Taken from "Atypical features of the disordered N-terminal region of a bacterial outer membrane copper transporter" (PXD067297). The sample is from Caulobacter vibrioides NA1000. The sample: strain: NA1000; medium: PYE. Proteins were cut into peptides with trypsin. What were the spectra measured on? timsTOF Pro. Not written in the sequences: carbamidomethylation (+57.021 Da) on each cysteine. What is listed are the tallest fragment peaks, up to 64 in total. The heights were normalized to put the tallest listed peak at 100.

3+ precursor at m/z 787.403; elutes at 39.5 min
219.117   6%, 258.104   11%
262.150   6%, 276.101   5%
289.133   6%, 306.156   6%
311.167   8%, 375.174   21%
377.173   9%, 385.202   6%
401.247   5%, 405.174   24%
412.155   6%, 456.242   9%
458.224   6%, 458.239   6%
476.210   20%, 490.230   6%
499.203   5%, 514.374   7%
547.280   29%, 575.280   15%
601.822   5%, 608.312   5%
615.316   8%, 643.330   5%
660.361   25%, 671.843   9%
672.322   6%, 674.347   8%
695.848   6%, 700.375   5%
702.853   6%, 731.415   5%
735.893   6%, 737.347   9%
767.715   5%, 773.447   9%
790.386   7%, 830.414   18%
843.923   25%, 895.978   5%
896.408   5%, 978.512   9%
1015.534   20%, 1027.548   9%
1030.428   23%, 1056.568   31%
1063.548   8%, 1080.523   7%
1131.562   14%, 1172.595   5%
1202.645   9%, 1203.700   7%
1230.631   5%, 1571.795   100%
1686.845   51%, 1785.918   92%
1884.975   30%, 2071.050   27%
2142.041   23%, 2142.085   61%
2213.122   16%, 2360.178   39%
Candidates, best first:
1) FAADAVVDTAGIVN(+0.98)GKPGEIVCR	98%
Modified residues: deamidation on N14
Molecular formula: C102H166N28O34S
Bond coverage: 14 of 22
Species: Caulobacter vibrioides
Peak annotations:
* 262.150 = a3
* 405.174 = b4
* 476.210 = b5
* 575.280 = b6
* 615.316 = y11++
* 674.347 = b7
* 700.375 = y13++
* 735.893 = y14++
* 830.414 = y7
* 843.923 = y16++
* 978.512 = y19++
* 1015.534 = y9
* 1131.562 = b12
* 1230.631 = b13
* 1571.795 = y15
* 1686.845 = y16
* 1785.918 = y17
* 1884.975 = y18
* 2071.050 = y20
* 2142.085 = y21
* 2213.122 = y22
* 2360.178 = p